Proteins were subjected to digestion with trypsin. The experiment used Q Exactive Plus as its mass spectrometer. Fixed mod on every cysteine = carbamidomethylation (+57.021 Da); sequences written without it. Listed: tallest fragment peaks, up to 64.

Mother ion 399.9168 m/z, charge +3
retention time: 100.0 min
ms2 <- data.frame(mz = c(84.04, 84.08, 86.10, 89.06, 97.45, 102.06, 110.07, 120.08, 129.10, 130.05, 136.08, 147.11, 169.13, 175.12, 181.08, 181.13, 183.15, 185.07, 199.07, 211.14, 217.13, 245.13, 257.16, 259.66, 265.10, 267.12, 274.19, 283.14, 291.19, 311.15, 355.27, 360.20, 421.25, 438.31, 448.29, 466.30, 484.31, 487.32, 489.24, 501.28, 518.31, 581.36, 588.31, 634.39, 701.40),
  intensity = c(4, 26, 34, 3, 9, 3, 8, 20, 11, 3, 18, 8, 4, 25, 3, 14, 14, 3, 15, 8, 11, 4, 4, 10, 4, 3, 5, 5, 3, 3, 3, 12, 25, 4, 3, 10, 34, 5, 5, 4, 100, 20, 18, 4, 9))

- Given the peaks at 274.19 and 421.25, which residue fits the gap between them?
  Spacing 147.06 -> phenylalanine (F), residue mass 147.07.

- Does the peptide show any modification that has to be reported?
  Modifications to report: none.

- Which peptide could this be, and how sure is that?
    KLLEPVPFVR	0.99

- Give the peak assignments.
  84.04 is immonium E-H2O, 84.08 is immonium K-NH3, 86.10 is immonium L/I, 102.06 is immonium E, 120.08 is immonium F, 169.13 is b3-H2O++, 175.12 is y1+, 217.13 is internal PF-CO, 245.13 is internal PF, 257.16 is y2-NH3+, 259.66 is y4++, 274.19 is y2+, 291.19 is b5++, 355.27 is b3+, 421.25 is y3+, 466.30 is b4-H2O+, 484.31 is b4+, 501.28 is y4-NH3+, 518.31 is y4+, 581.36 is b5+

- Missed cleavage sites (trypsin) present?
  Missed sites: 1, after K1.